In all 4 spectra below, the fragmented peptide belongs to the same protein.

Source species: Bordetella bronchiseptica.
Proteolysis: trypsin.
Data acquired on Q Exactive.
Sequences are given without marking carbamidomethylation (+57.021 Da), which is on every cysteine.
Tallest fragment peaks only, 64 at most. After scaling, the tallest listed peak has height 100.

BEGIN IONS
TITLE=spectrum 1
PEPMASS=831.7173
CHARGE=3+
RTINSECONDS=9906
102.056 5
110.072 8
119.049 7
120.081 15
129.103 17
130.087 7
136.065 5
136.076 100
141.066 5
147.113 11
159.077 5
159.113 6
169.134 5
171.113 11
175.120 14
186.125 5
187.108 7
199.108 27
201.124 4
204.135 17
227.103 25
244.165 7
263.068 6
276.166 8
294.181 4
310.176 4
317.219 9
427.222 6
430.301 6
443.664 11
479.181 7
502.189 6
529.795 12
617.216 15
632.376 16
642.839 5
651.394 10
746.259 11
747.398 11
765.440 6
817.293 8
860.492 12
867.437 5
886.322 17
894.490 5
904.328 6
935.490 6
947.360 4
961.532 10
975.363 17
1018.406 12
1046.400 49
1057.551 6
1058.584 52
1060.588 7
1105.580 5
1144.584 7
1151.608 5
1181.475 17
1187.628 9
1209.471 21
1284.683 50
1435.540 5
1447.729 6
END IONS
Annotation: y1 = 175.120 | y2 = 276.166 | y6 = 632.376 | y7 = 747.398 | y8 = 860.492 | y9 = 961.532 | y10 = 1058.584 | y10++ = 529.795 | y11 = 1187.628 | y12 = 1284.683 | y12++ = 642.839 | y13 = 1447.729 | b4 = 502.189 | b5 = 617.216 | b6 = 746.259 | b7 = 817.293 | b8 = 904.328 | b9 = 975.363 | b10 = 1046.400 | b11 = 1209.471 | y3-H2O++ = 186.125 | b8-H2O = 886.322 | b8-H2O++ = 443.664 | b9-H2O++ = 479.181 | a10 = 1018.406 | a11 = 1181.475 | int. AS-H2O = 141.066 | int. AS = 159.077 | int. PT-CO = 171.113 | int. PT = 199.108 | int. PE = 227.103 | imm E = 102.056 | imm Y = 136.076
Sequence: RDDDDEASAAYPEPTLDTAALTR (prob. 0.99)

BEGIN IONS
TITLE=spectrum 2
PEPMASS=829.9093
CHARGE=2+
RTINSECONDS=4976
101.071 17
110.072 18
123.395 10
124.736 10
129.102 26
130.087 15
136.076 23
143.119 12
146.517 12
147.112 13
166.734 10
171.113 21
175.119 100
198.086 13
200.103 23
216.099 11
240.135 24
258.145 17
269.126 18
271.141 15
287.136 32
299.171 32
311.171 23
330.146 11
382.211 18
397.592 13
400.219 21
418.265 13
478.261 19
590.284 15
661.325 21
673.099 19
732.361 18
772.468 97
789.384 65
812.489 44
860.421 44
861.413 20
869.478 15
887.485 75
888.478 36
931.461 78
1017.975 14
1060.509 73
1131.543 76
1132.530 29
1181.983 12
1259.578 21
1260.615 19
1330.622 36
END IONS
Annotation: y1 = 175.119 | y5 = 590.284 | y6 = 661.325 | y7 = 732.361 | y8 = 789.384 | y9 = 860.421 | y10 = 931.461 | y11 = 1060.509 | y12 = 1131.543 | y14 = 1330.622 | b2 = 171.113 | b3 = 258.145 | b5 = 400.219 | b3-H2O = 240.135 | b4-H2O = 311.171 | b5-H2O = 382.211 | a2 = 143.119 | int. GSA-H2O = 198.086 | int. AQ = 200.103 | int. GSA = 216.099 | int. AAQ = 271.141 | int. GSAA = 287.136 | imm Q = 101.071
Sequence: LGSAAQAEAAGAATAQDR (prob. 0.99)

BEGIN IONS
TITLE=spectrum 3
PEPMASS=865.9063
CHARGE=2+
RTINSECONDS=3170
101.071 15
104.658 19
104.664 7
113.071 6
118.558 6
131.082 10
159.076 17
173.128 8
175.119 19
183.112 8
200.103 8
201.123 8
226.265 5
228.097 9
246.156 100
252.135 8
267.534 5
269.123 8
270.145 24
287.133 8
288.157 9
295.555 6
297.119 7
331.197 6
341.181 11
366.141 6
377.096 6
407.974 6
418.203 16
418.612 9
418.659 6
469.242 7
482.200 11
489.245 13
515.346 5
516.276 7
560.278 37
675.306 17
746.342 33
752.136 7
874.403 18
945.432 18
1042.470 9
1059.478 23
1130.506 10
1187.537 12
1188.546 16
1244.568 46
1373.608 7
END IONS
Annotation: y1 = 175.119 | y2 = 246.156 | y4 = 418.203 | y5 = 489.245 | y6 = 560.278 | y7 = 675.306 | y8 = 746.342 | y9 = 874.403 | y10 = 945.432 | y11 = 1059.478 | y12 = 1130.506 | y13 = 1187.537 | y14 = 1244.568 | b2 = 201.123 | b3 = 288.157 | b2-H2O = 183.112 | b3-H2O = 270.145 | b4-H2O = 341.181 | b5-H2O = 469.242 | a2 = 173.128 | int. SA-CO = 131.082 | int. SA = 159.076 | int. AQ = 200.103 | int. SAQ-H2O = 269.123 | int. SAQ = 287.133 | imm Q = 101.071 | y13 M+1 = 1188.546
Sequence: LSSAQGGANAQADAAGDAR (prob. 0.99)

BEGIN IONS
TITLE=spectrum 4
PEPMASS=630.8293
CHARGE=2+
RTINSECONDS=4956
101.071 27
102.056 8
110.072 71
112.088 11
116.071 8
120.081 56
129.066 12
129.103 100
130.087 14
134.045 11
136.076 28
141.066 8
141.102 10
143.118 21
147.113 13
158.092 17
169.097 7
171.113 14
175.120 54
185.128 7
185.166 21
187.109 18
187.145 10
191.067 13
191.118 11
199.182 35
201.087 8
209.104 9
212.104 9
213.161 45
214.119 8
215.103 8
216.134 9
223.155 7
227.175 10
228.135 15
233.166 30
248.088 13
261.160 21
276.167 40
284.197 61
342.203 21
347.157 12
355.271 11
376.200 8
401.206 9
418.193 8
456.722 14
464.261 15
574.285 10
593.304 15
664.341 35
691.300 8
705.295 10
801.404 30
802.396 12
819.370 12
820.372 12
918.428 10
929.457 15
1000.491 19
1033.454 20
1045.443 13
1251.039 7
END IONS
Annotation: y1 = 175.120 | y4 = 464.261 | y5 = 593.304 | y6 = 664.341 | y7 = 801.404 | y7++ = 401.206 | y8 = 929.457 | y9 = 1000.491 | y10++ = 574.285 | b2 = 261.160 | y1-NH3 = 158.092 | y3-NH3 = 376.200 | y8-NH3++ = 456.722 | a2 = 233.166 | imm Q = 101.071 | imm E = 102.056 | imm H = 110.072 | imm R-NH3 = 112.088 | imm F = 120.081
Sequence: IFAQHAEAFAR (prob. 0.99)

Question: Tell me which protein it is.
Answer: FimV N-terminal domain protein (fimV, A0ABR4RDB2).

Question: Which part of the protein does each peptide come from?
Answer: IFAQHAEAFAR (278-288), LGSAAQAEAAGAATAQDR (314-331), LSSAQGGANAQADAAGDAR (334-352), RDDDDEASAAYPEPTLDTAALTR (560-582).

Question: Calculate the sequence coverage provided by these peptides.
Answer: Of 606 residues, they cover 71 (12%).